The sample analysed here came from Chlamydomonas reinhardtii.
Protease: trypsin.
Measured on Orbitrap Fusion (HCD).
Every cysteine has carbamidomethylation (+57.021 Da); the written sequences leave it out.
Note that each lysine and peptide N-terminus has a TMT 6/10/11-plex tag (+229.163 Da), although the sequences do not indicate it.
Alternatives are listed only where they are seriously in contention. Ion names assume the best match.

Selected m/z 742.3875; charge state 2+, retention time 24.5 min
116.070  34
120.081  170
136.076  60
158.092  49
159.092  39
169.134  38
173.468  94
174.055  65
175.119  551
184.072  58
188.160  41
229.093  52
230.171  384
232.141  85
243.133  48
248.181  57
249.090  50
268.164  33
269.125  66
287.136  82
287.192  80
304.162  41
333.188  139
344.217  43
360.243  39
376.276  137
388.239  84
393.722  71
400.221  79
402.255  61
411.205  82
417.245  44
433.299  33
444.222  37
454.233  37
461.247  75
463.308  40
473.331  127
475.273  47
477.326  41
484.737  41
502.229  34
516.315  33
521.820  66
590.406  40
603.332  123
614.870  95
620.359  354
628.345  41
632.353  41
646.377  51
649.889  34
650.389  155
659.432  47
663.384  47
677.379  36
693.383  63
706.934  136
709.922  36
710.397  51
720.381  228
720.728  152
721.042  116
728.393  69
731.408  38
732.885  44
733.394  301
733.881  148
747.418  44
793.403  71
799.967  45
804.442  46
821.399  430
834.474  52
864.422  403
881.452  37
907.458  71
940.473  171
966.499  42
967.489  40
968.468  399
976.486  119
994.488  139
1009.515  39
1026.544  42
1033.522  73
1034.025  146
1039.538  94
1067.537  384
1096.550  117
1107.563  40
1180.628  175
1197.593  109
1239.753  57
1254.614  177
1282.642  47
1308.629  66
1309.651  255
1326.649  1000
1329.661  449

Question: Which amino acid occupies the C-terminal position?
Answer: R, arginine.

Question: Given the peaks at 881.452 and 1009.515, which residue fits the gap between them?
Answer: Between the peaks lies a gap of 128.063, matching glutamine (Q), for which the residue mass is 128.059.

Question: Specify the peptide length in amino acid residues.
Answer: Number of residues: 10.

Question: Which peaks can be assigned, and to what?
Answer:
175.12: y(1)
304.16: y(2)
417.25: y(3)
516.32: y(4)
663.38: y(5)
881.45: y(6)
1009.52: y(7)
1096.55: y(8)
1197.59: y(9)
287.19: b(1)
388.24: b(2)
475.27: b(3)
603.33: b(4)
821.40: b(5)
968.47: b(6)
1067.54: b(7)
1180.63: b(8)
158.09: y(1)-NH3
287.14: y(2)-NH3
400.22: y(3)-NH3
864.42: y(6)-NH3
360.24: a(2)
793.40: a(5)
940.47: a(6)
1039.54: a(7)
733.88: parent-NH3²⁺
120.08: immonium F
159.09: immonium W
230.17: cleaved tag

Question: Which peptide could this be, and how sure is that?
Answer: GTSQW(diox)FVLER (good, 90%)

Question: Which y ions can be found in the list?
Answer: y1, y2, y3, y4, y5, y6, y7, y8 and y9.

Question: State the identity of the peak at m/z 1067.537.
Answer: m/z 1067.537 corresponds to b(7), i.e. the first 7 residues (GTSQWFV), charge 1+.

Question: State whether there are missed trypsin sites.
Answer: No missed cleavages.